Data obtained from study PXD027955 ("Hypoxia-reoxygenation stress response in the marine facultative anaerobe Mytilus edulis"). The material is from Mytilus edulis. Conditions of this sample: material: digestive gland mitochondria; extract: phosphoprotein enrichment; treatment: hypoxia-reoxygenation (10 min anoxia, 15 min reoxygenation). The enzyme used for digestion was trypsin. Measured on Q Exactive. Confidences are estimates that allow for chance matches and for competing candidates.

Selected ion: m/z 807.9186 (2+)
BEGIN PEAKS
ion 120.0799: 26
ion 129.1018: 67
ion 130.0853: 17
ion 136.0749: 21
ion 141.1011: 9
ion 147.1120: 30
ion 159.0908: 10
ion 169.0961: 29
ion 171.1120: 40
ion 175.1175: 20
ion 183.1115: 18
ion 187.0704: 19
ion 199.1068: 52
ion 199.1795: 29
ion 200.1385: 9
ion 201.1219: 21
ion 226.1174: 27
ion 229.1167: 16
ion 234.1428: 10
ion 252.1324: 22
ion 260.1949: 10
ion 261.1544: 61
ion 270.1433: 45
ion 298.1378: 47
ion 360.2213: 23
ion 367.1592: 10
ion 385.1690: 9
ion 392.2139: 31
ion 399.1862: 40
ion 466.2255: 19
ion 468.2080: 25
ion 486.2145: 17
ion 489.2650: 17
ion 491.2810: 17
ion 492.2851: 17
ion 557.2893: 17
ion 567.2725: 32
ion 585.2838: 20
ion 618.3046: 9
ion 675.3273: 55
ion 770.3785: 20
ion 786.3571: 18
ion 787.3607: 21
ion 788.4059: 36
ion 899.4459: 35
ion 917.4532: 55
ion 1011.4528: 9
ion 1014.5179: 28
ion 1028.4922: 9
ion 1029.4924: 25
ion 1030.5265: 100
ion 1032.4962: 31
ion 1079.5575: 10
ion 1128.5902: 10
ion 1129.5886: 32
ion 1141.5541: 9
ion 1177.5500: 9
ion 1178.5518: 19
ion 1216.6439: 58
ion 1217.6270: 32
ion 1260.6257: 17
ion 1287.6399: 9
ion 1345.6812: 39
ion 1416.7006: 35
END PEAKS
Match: TPAESVIELGEEVNK (0.90)
Chemical formula: C69H115N17O27; Calculated monoisotopic mass: 1613.8148 Da; Error: +4.8 ppm; Intensity explained: 67%; Bond coverage: 13 of 14; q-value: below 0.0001; Protein: Methenyltetrahydrofolate synthase domain-containing protein (MEDL_30568, A0A8S3SCC6); Position in protein: 5-19; Order not fixed by the main ion series: T1-P2
Identified fragments: 147.1120 (y1); 261.1544 (y2); 360.2213 (y3); 489.2650 (y4); 618.3046 (y5); 675.3273 (y6); 788.4059 (y7); 917.4532 (y8); 1030.5265 (y9); 1129.5886 (y10); 1216.6439 (y11); 1345.6812 (y12); 1416.7006 (y13); 199.1068 (b2); 270.1433 (b3); 399.1862 (b4); 486.2145 (b5); 585.2838 (b6); 129.1018 (y1-H2O); 130.0853 (y1-NH3); 899.4459 (y8-H2O); 252.1324 (b3-H2O); 468.2080 (b5-H2O); 567.2725 (b6-H2O); 171.1120 (a2); 557.2893 (a6); 141.1011 (int(PA-CO)); 169.0961 (int(PA)); 187.0704 (int(GE)); 201.1219 (int(EV-CO)); 229.1167 (int(EV)); 298.1378 (int(PAE)); 385.1690 (int(PAES))